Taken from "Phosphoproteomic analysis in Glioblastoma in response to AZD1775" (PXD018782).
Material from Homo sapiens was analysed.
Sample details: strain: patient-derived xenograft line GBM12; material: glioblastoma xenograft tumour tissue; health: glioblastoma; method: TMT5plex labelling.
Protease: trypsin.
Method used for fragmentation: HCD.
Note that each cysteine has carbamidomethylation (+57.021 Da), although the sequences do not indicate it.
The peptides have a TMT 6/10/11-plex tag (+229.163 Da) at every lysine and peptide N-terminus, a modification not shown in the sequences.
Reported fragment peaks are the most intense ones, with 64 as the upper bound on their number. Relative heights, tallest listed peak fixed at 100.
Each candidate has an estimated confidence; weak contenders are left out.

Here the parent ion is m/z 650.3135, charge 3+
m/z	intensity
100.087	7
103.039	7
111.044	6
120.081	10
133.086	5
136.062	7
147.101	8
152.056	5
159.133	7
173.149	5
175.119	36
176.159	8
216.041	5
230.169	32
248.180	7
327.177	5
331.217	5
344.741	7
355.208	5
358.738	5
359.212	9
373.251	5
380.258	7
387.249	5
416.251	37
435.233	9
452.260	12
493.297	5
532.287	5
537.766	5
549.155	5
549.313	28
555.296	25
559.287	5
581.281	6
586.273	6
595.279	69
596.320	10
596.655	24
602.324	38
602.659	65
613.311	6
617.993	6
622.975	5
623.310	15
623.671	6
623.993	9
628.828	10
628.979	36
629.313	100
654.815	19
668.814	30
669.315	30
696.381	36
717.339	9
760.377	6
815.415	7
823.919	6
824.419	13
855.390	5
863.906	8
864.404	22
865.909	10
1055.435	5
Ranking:
- EKDY[Phospho]DFPPPM[Oxidation]R (0.99)
Modifications: phosphorylation on Y4 and oxidation on M10
Formula: C79[13C]8H132N17[15N]2O27PS
Monoisotopic mass: 1947.9207 Da
Mass error: -1.1 ppm
Bond coverage: 8 of 10
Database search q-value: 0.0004
Residues whose order the peaks leave open: P8-M10
Ion assignments: imm(F) 120.081 | y1 175.119 | imm(Y(ph)) 216.041 | whole tag 230.169 | a1 331.217 | y3-CH4SO 355.208 | b2(2+) 358.738 | b1 359.212 | b3(2+) 416.251 | y4-CH4SO 452.260 | b4(2+) 537.766 | y5-CH4SO 549.313 | b5-H2O(2+) 586.273 | b5(2+) 595.279 | y5 613.311 | precursor-CH4SO(3+) 628.979 | b6(2+) 668.814 | b6(2+) isotope 669.315 | y6-CH4SO 696.381 | b7(2+) 717.339 | y6 760.377